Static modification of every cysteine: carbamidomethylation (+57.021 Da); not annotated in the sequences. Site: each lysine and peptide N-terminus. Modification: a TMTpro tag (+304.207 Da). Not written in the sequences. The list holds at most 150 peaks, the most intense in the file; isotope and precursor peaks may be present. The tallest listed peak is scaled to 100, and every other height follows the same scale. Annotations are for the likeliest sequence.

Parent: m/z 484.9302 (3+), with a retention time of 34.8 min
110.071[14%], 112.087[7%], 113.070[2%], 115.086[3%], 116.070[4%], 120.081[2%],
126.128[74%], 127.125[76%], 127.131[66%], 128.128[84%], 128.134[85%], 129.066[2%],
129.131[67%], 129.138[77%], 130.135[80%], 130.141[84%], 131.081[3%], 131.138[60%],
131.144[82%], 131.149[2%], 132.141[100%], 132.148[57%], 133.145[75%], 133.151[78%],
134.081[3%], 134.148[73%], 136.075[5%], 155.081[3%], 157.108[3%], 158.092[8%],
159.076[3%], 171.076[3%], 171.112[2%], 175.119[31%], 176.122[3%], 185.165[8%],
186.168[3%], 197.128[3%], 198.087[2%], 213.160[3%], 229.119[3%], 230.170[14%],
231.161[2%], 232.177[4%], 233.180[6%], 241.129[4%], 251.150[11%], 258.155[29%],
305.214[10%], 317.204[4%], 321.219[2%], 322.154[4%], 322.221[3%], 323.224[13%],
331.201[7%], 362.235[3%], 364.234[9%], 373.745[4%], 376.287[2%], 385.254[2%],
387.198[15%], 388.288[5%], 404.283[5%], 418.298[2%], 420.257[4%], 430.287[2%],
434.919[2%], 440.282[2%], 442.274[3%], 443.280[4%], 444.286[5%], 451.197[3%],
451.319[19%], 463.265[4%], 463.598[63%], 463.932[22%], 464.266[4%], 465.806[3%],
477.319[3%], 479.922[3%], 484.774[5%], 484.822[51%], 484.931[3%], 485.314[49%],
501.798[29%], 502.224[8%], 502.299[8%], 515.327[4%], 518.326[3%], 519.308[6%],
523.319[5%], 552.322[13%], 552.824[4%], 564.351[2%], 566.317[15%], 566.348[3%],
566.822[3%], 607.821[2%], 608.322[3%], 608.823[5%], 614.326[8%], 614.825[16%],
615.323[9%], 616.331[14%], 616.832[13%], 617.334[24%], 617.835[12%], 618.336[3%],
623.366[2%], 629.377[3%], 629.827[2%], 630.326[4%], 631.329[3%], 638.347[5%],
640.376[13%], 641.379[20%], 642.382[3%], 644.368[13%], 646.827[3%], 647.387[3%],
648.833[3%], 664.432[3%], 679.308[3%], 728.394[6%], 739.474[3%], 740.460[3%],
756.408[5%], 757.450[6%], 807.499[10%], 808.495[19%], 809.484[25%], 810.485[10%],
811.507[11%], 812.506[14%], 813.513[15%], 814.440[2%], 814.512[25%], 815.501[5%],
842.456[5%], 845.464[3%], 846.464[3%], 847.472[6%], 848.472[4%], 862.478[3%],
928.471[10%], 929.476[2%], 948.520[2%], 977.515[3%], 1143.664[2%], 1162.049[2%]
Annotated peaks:
m/z 175.119: y1
m/z 322.154: y2
m/z 451.197: y3
m/z 679.308: y5
m/z 231.161: b1^2+
m/z 331.201: b3^2+
m/z 444.286: b5^2+
m/z 501.798: b6^2+
m/z 566.317: b7^2+
m/z 157.108: y1-18
m/z 158.092: y1-17
m/z 258.155: y2-64
m/z 387.198: y3-64
m/z 502.224: y4-64
m/z 728.394: y6-64
m/z 928.471: y8-64
m/z 515.327: b2-17
m/z 644.368: b3-17
m/z 757.450: b4-17
m/z 463.598: precursor-64^3+
m/z 484.931: precursor^3+
m/z 112.087: Imm-R-17
m/z 305.214: cleaved tag
m/z 126.128: reporter ion
m/z 127.125: reporter ion
m/z 127.131: reporter ion
m/z 128.128: reporter ion
m/z 128.134: reporter ion
m/z 129.131: reporter ion
m/z 129.138: reporter ion
m/z 130.135: reporter ion
m/z 130.141: reporter ion
m/z 131.138: reporter ion
m/z 131.144: reporter ion
m/z 131.149: reporter ion
m/z 132.141: reporter ion
m/z 132.148: reporter ion
m/z 133.145: reporter ion
m/z 133.151: reporter ion
m/z 134.148: reporter ion
m/z 176.122: y1 iso1
m/z 463.932: precursor-64^3+ iso1
m/z 464.266: precursor-64^3+ iso2
m/z 502.299: b6^2+ iso1
m/z 566.822: b7^2+ iso1
m/z 929.476: y8-64 iso1
Shortlist:
1) RAEILDEM[Oxidation]R	secure
Modifications: oxidation on M8 | Molecular formula: C54[13C]7H106N16[15N]2O20S | Monoisotopic mass: 1451.7727 Da | Error: -2.7 ppm | Bond coverage: 7 of 8 | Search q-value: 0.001 | Source protein: 2'-5'-oligoadenylate synthase 3 (OAS3, Q9Y6K5) | Position in protein: 493-501 | Taxon: Homo sapiens | Observed mass: 1451.769 Da

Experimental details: The sample material stems from Homo sapiens. Digestion protease: trypsin. Fragmentation by HCD; spectra measured on Orbitrap Exploris 480.